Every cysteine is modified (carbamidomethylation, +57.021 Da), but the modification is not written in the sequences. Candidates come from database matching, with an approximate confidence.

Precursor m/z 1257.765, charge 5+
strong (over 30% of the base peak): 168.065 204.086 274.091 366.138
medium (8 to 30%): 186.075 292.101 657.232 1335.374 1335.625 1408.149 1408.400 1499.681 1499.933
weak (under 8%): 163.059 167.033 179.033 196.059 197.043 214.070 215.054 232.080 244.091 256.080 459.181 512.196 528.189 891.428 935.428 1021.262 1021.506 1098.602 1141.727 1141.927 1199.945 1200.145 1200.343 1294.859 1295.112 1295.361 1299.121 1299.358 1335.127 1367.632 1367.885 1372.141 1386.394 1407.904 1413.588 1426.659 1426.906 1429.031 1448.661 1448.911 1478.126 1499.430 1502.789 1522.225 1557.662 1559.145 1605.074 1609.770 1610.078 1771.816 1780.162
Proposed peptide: no reliable match
Neutral mass: 6283.789 Da

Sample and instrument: Proteolysis was carried out with trypsin. Dissociation method: HCD.